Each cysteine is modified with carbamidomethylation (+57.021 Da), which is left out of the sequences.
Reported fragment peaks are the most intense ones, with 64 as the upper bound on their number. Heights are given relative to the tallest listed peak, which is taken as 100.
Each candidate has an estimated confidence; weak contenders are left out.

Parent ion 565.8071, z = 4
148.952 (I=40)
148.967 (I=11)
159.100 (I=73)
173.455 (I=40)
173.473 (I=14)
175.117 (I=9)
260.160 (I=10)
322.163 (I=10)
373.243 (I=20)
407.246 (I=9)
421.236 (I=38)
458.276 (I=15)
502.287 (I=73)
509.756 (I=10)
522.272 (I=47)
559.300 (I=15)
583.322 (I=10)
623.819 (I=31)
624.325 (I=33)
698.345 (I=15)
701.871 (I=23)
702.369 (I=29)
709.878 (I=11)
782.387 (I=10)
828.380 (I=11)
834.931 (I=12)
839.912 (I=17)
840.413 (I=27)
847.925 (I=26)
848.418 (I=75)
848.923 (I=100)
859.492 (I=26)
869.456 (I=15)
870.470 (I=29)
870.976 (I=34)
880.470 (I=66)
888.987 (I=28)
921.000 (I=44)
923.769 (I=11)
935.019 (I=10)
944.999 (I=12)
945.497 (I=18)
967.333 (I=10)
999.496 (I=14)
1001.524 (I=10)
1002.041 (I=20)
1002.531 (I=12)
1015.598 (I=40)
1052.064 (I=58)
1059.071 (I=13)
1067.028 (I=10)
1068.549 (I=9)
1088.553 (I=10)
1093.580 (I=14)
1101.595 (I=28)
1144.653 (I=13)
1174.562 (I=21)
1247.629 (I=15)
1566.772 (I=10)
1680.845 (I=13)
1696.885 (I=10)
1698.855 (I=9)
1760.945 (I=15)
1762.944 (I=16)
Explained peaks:
175.12 → y1 +R
159.10 → z1 +R
322.16 → z2 +Y
421.24 → z3 +V
522.27 → z4 +T
509.76 → z8^2+
559.30 → z9^2+ +V
623.82 → z10^2+ +E
701.87 → z11^2+ +R
880.47 → z14^2+ +FPI
945.00 → z15^2+ +E
1001.52 → z16^2+ +L
260.16 → c2 +EI
373.24 → c3 +L
502.29 → c4 +E
859.49 → c7 +FPI
1015.60 → c8 +R
1144.65 → c9 +E
870.47 → c14^2+
921.00 → c15^2+ +T
1052.06 → c17^2+ +VY
1760.95 → z14+H
624.33 → z10^2+ isotope
702.37 → z11^2+ isotope
870.98 → c14^2+ isotope
945.50 → z15^2+ isotope
First choice: EILEFPIREVYVPHTVYR (confidence 0.99)
Calculated monoisotopic mass: 2259.2052 Da; Cleavages seen: 11 of 17; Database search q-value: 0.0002; Residues the ladder does not order: E1-I2, F5-I7, Y11-H14

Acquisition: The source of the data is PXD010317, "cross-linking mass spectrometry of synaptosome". The sample was prepared from Mus musculus. Experimental condition: run type: fraction series; strain: C57BL/6; material: hippocampus; extract: synaptosome fraction; treatment: DSSO cross-linking; fraction: SCX fraction 18. Proteins were subjected to digestion with trypsin. The instrument in this experiment was LTQ Orbitrap Elite; ions were fragmented by ETD.